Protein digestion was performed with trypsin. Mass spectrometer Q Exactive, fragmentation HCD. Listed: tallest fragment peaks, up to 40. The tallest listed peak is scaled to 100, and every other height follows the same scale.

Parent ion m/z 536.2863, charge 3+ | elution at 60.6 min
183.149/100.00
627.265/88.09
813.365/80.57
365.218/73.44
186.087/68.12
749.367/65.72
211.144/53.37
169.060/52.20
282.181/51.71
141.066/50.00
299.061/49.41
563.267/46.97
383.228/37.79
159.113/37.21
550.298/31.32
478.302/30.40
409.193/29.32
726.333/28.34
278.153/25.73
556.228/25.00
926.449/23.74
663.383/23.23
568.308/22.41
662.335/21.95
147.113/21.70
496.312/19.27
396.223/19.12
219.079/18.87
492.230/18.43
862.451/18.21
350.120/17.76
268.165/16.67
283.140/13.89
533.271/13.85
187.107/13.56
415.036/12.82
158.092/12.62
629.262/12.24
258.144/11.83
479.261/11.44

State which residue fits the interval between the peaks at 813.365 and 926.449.
Here the gap is 113.084, a match for leucine or isoleucine (L/I) with its residue mass of 113.084.

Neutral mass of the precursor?
1605.837 Da, obtained as 3 × (m/z − 1.00728).

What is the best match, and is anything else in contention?
ANPIATILSVAM[Oxidation]MMK [90%]; or ANPIATILSVAMM[Oxidation]MK [10%]
Localization is not certain.

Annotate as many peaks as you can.
147.113: y1, 158.092: a2, 159.113: int SV-CO, 169.060: b2-NH3, 183.149: int PI-CO, 186.087: b2, 187.107: int SV, 211.144: int PI, 219.079: int AM[Oxidation], 258.144: int SVA, 278.153: y2, 282.181: int PIA, 283.140: b3, 350.120: int AM[Oxidation]M, 383.228: int PIAT, 396.223: b4, 409.193: y3, 492.230: y4-CH4SO, 496.312: int PIATI, 550.298: b6-H2O, 556.228: y4, 563.267: y5-CH4SO, 568.308: b6, 627.265: y5, 662.335: y6-CH4SO, 663.383: b7-H2O, 726.333: y6, 749.367: y7-CH4SO, 813.365: y7, 862.451: y8-CH4SO, 926.449: y8

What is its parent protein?
3-isopropylmalate dehydrogenase (leuB, A3DHI2, Acetivibrio thermocellus), residues 294 to 308.

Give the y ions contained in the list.
y1, y2, y3, y4, y5, y6, y7 and y8.